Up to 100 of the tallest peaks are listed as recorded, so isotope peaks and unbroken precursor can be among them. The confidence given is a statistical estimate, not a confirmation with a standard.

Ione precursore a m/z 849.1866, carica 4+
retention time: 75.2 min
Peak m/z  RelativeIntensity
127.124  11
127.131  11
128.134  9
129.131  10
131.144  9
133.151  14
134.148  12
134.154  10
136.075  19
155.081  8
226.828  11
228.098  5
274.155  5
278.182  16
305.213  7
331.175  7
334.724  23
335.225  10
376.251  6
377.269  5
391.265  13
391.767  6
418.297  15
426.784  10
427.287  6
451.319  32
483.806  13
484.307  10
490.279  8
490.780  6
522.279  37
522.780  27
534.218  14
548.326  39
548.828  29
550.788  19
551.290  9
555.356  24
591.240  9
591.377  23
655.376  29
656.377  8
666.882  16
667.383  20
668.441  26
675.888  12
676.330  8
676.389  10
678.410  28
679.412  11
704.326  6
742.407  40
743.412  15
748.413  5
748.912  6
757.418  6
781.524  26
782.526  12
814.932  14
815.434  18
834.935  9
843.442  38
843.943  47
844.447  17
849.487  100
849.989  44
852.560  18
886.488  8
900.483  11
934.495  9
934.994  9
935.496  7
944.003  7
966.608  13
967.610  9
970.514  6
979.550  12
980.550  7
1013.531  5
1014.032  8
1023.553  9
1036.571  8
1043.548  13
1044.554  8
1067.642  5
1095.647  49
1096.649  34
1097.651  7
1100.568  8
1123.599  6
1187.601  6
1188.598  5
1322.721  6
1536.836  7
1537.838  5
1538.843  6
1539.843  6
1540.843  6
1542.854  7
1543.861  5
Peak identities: 451.32 is y1 +K[+304.2071] | 655.38 is y3 +GM[+15.9949] | 742.41 is y4 +S | 1043.55 is y7 +PGF | 522.28 is y7^2 | 1100.57 is y8 +G | 550.79 is y8^2 | 1187.60 is y9 +S | 418.30 is b1 +[+304.2071]-L | 555.36 is b2 +H | 278.18 is b2^2 | 668.44 is b3 +L | 334.72 is b3^2 | 781.52 is b4 +I | 391.27 is b4^2 | 852.56 is b5 +A | 426.78 is b5^2 | 966.61 is b6 +N | 483.81 is b6^2 | 1095.65 is b7 +E | 548.33 is b7^2 | 675.89 is b10^2 +PGT | 757.42 is b11^2 +Y | 814.93 is b12^2 +D | 843.44 is b13^2 +G | 591.38 is y3-CH4SO | 678.41 is y4-CH4SO | 979.55 is y7-CH4SO | 490.28 is y7-CH4SO^2 | 1036.57 is y8-CH4SO | 1123.60 is y9-CH4SO | 666.88 is b10-H2O^2 | 748.41 is b11-H2O^2 | 748.91 is b11-NH3^2 | 834.94 is b13-NH3^2 | 934.50 is b15-H2O^2 | 970.51 is b16-NH3^2 | 1013.53 is b17-H2O^2 | 155.08 is internal PG | 534.22 is internal PGTYD | 591.24 is internal PGTYDG | 136.08 is Y immonium | 305.21 is cleaved tag | 127.12 is tag reporter | 127.13 is tag reporter | 128.13 is tag reporter | 129.13 is tag reporter | 131.14 is tag reporter | 133.15 is tag reporter | 134.15 is tag reporter | 134.15 is tag reporter | 335.23 is b3^2 M+1 | 391.77 is b4^2 M+1 | 427.29 is b5^2 M+1 | 484.31 is b6^2 M+1 | 490.78 is y7-CH4SO^2 M+1 | 522.78 is y7^2 M+1 | 548.83 is b7^2 M+1 | 551.29 is y8^2 M+1 | 656.38 is y3 M+1 | 667.38 is b10-H2O^2 M+1 | 676.39 is b10^2 M+1 | 679.41 is y4-CH4SO M+1 | 743.41 is y4 M+1 | 782.53 is b4 M+1 | 815.43 is b12^2 M+1 | 843.94 is b13^2 M+1 | 844.45 is b13^2 M+2 | 934.99 is b15-H2O^2 M+1 | 935.50 is b15-H2O^2 M+2 | 967.61 is b6 M+1 | 980.55 is y7-CH4SO M+1 | 1014.03 is b17-H2O^2 M+1 | 1044.55 is y7 M+1 | 1096.65 is b7 M+1 | 1097.65 is b7 M+2 | 1188.60 is y9 M+1
Matches:
  [+304.2071]-LHLIANEPGTYDGISASYSGPGFSGM[+15.9949]K[+304.2071] | 99%
PTMs: a TMTpro tag on the N-terminus, oxidation on M26 and a TMTpro tag on K27 | Molecular formula: C139[13C]14H235N33[15N]4O47S | Explained intensity: 80% | Cleavages seen: 17 of 26 | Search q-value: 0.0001 | Measured neutral mass: 3392.717 Da | Order not shown by the fragments: P8-T10, I14-Y18, P21-F23, G25-M26

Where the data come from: The digest was prepared with trypsin. Mass spectrometer: Orbitrap Fusion Lumos.